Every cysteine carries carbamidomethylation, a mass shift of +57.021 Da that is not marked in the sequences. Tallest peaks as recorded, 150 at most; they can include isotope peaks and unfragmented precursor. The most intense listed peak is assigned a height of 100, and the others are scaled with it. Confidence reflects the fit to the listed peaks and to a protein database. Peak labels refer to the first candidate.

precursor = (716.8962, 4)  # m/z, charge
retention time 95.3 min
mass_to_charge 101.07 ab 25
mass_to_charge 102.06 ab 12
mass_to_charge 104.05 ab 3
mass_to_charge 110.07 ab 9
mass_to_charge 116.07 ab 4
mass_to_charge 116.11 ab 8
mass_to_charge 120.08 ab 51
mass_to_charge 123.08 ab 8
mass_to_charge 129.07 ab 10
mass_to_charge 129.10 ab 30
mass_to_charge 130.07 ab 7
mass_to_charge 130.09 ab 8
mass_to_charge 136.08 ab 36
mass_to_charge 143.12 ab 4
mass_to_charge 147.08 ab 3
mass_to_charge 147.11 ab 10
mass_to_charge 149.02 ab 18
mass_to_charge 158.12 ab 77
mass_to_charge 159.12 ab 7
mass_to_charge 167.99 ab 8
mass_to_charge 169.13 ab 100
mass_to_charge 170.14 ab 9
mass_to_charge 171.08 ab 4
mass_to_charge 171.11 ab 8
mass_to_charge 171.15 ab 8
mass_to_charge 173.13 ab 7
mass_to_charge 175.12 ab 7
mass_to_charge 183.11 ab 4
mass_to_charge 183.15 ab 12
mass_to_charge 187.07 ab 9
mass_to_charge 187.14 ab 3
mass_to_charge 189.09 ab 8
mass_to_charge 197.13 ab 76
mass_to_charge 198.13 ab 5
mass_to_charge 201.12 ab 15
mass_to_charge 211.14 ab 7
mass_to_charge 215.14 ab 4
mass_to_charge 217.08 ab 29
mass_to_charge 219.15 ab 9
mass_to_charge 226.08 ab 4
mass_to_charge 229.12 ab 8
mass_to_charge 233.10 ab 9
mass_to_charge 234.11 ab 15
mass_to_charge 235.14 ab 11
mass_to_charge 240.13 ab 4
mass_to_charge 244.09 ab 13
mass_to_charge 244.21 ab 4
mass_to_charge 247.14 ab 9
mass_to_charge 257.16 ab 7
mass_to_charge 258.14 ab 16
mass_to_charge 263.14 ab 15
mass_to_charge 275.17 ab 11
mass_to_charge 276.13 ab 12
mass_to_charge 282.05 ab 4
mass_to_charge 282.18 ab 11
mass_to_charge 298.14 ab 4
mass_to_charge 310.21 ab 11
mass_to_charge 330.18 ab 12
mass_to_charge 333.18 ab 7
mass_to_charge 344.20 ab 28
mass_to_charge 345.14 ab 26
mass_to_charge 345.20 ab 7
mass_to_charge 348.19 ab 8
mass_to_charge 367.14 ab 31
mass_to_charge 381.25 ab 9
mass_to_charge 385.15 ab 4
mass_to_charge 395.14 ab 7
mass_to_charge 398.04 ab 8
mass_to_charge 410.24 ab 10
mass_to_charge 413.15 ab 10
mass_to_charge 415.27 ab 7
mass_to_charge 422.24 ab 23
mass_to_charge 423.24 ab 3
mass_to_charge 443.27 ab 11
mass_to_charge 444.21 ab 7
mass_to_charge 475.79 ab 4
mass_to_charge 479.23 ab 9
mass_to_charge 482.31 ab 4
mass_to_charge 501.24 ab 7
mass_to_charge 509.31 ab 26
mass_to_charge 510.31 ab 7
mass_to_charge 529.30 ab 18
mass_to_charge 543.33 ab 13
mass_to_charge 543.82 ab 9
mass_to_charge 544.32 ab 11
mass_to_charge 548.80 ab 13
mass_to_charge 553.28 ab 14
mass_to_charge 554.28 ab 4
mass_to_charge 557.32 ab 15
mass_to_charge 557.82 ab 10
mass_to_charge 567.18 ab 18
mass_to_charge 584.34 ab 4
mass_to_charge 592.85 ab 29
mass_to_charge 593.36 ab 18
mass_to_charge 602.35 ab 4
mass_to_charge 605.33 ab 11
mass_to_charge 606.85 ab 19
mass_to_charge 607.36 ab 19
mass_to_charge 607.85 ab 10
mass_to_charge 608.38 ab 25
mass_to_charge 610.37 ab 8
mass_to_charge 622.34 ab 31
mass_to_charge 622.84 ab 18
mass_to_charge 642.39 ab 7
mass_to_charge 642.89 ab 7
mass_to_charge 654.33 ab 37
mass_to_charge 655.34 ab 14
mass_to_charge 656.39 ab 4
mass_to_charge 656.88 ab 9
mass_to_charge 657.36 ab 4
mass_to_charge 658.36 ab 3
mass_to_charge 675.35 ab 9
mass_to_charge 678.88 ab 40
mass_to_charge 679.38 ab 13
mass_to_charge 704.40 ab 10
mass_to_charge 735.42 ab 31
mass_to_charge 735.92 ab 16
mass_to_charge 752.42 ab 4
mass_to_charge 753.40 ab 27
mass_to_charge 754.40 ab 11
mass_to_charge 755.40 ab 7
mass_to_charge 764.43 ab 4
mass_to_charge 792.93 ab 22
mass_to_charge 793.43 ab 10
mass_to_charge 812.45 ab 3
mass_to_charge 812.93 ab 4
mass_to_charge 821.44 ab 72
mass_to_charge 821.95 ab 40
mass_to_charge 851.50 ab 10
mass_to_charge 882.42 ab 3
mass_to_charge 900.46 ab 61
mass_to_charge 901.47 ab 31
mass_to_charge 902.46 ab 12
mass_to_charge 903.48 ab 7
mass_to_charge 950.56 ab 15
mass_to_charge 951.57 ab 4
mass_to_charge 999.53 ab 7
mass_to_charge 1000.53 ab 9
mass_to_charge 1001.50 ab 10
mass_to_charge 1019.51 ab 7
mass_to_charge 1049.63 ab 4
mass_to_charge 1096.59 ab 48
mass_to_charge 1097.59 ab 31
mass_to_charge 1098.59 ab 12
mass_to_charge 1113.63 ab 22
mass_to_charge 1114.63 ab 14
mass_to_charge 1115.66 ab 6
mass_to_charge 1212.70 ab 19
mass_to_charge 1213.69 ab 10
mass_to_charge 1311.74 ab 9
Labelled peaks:
y1 +K 147.11
y2 +Q 275.17
y3 +F 422.24
y4 +M 553.28
y5 +T 654.33
y6 +V 753.40
y7 +F 900.46
y8 +V 999.53
y9 +P 1096.59
y9++ 548.80
b2 +VP 197.13
b3 +I 310.21
b4 +A 381.25
b5 +Q 509.31
b6 +V 608.38
b8 +KD 851.50
b9 +V 950.56
b9++ 475.79
b10 +Y 1113.63
b10++ 557.32
b11 +V 1212.70
b11++ 606.85
b12++ +V 656.39
b14++ +TD 764.43
y1-H2O 129.10
y1-NH3 130.09
y2-H2O 257.16
y2-NH3 258.14
a2 169.13
internal-VT-CO 173.13
internal-VT-H2O 183.11
internal-PI-CO 183.15
internal-TD-CO 189.09
internal-VT 201.12
internal-PI 211.14
internal-TD 217.08
internal-VF-CO 219.15
internal-TM 233.10
internal-VY-CO 235.14
internal-DQ 244.09
internal-VF 247.14
internal-VY 263.14
internal-FQ 276.13
internal-PIA 282.18
internal-FVT-H2O 330.18
internal-PVF 344.20
internal-TDQ 345.14
internal-FVT 348.19
internal-PIAQ 410.24
internal-PVFV 443.27
internal-VTDQ 444.21
internal-FVTM 479.23
internal-PVFVT 544.32
internal-PVFVTM 675.35
imm. Q 101.07
imm. M 104.05
imm. F 120.08
imm. Y 136.08
a2 isotope 170.14
b2 isotope 198.13
internal-PVF isotope 345.20
y3 isotope 423.24
y4 isotope 554.28
b10++ isotope 557.82
b11++ isotope 607.36
b11++ 2nd isotope 607.85
y5 isotope 655.34
y6 isotope 754.40
y6 2nd isotope 755.40
y7 isotope 901.47
b9 isotope 951.57
y8 isotope 1000.53
y9 isotope 1097.59
y9 2nd isotope 1098.59
b10 isotope 1114.63
b11 isotope 1213.69
Hits:
* VPIAQVKDVYVVTDQIPVFVTMFQK (99%)
Mods: none
Molecular formula: C135H214N30O36S
Calculated mass: 2863.5558 Da
Mass error: -0.0 ppm
Taxon: Homo sapiens
Observed mass: 2863.556 Da
Order taken from the database: V1-P2, K7-D8, T13-D14, Q15-I16

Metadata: Sample from Homo sapiens. The sample: material: primary macrophages; treatment: uninfected; time: 6 h; extract: phosphopeptide enrichment (iron affinity); method: Q Exactive positive DDA top10 HCD, 110 min gradient. Fragmentation was carried out by HCD.